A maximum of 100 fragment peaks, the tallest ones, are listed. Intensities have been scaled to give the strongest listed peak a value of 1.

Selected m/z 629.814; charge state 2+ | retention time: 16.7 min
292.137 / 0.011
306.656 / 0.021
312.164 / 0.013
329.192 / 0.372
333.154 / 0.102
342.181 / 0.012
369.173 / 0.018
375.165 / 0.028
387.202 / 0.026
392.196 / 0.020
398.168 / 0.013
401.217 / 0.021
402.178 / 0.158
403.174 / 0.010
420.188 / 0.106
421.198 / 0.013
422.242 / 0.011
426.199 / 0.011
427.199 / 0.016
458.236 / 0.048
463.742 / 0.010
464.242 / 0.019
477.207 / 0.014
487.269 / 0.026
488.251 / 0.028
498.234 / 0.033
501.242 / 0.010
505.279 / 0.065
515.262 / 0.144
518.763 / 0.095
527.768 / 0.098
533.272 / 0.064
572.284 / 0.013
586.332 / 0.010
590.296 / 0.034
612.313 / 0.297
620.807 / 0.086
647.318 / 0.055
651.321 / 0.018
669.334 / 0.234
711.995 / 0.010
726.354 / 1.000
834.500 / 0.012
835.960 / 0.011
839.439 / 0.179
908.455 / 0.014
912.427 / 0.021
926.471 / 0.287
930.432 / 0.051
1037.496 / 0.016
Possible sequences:
  GFQSLGGPGEPGR | 0.99
Modifications: none
Elemental formula: C54H83N17O18
Monoisotopic mass: 1257.6102 Da
Backbone bonds with an ion: 9 of 12
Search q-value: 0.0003
Protein match: Ankyrin repeat domain 34A (Ankrd34a, B2RW11)
Residues: 483-495
Species: Mus musculus
Observed mass: 1257.613 Da
Residues the ladder does not order: G1-F2, P11-R13
Assigned peaks: 329.19: y3 | 458.24: y4 | 515.26: y5 | 612.31: y6 | 306.66: y6^2 | 669.33: y7 | 726.35: y8 | 839.44: y9 | 926.47: y10 | 463.74: y10^2 | 527.77: y11^2 | 333.15: b3 | 420.19: b4 | 533.27: b5 | 590.30: b6 | 647.32: b7 | 930.43: b10 | 312.16: y3-NH3 | 498.23: y5-NH3 | 651.32: y7-H2O | 908.46: y10-H2O | 1037.50: y11-NH3 | 518.76: y11-H2O^2 | 402.18: b4-H2O | 572.28: b6-H2O | 912.43: b10-H2O | 392.20: a4 | 505.28: a5 | 620.81: parent-H2O^2

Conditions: The sample analysed here came from Mus musculus. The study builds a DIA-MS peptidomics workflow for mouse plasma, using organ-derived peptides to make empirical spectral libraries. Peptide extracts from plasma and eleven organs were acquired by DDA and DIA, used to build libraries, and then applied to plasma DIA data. Sample conditions: material: hippocampus; extract: endogenous peptide extract. The experiment did not involve protease digestion of the sample. The experiment used timsTOF HT as its mass spectrometer.